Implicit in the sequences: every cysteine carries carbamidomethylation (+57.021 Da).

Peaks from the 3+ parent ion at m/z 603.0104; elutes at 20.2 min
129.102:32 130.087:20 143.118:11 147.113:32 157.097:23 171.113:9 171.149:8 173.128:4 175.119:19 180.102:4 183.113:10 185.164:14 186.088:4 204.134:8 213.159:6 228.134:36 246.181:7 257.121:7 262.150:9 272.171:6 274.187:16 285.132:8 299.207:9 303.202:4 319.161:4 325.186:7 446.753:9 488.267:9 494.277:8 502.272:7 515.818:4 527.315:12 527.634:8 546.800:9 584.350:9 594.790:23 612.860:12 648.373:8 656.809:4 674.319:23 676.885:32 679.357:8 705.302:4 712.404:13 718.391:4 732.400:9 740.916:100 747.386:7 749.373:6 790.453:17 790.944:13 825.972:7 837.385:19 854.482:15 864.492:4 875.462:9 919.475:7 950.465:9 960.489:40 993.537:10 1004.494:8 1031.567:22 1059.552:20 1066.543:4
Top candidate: VGAVGAGAGHGPVHVLRPR (99%)
Elemental formula: C79H131N29O20
Calculated mass: 1806.0125 Da
Backbone bonds with an ion: 12 of 18
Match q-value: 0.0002
From protein: Gfo/Idh/MocA-like oxidoreductase N-terminal domain-containing protein (FRAAL6108, Q0RCU2)
Residues: 244-262
Neutral mass: 1806.009 Da
Residues the ladder does not order: G11-R17
Annotation:
a(2)	129.102
int AV-CO	143.118
b(2)	157.097
int AV	171.113
y(1)	175.119
int VL-CO	185.164
int GAG	186.088
int VL	213.159
b(3)	228.134
y(2)	272.171
b(7)-H2O	494.277
y(9)++	515.818
y(10)++	584.350
y(11)++	612.860
y(12)++	648.373
y(13)++	676.885
y(14)++	712.404
y(15)-NH3++	732.400
y(15)++	740.916
y(16)++	790.453
y(17)++	825.972
y(18)++	854.482

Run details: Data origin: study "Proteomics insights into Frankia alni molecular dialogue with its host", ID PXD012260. The biological material was derived from Frankia alni ACN14a. Proteins were digested with trypsin. Measured on Q Exactive.